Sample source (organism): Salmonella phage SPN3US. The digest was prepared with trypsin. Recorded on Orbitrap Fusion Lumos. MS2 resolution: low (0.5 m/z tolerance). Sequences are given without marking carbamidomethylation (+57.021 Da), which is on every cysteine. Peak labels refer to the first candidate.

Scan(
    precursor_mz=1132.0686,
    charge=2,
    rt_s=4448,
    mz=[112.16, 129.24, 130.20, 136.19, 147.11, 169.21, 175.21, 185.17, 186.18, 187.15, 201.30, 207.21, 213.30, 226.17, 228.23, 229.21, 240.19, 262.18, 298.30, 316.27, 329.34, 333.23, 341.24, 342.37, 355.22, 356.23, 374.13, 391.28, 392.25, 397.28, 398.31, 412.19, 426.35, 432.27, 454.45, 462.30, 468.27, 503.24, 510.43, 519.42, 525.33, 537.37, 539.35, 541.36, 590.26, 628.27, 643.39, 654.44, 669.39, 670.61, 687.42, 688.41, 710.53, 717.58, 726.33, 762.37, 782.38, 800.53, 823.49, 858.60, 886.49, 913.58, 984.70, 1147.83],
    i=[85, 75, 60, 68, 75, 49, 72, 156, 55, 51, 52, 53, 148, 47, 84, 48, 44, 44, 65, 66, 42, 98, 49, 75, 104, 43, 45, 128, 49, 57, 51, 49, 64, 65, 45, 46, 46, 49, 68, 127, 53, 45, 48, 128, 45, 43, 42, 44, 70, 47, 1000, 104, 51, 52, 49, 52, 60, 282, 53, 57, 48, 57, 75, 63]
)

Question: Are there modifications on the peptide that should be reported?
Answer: No reportable modification.

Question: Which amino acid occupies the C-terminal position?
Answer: That is lysine (K).

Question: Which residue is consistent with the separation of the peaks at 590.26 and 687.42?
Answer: gap=97.16; residue=proline (P); residue mass=97.05

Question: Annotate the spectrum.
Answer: 147.11 = y1 +K, 262.18 = y2 +D, 333.23 = y3 +A, 432.27 = y4 +V, 519.42 = y5 +S, 590.26 = y6 +A, 687.42 = y7 +P, 800.53 = y8 +I, 913.58 = y9 +I, 984.70 = y10 +A, 1147.83 = y11 +Y, 213.30 = b2 +LV, 129.24 = y1-H2O, 316.27 = y3-NH3, 669.39 = y7-H2O, 537.37 = b5-NH3, 185.17 = a2, 298.30 = a3, 136.19 = imm. Y, 688.41 = y7 13C

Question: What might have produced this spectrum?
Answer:
1. LVINNSGECEYAIIPASVADK, probability 99%

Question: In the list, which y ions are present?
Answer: y1, y2, y3, y4, y5, y6, y7, y8, y9, y10 and y11.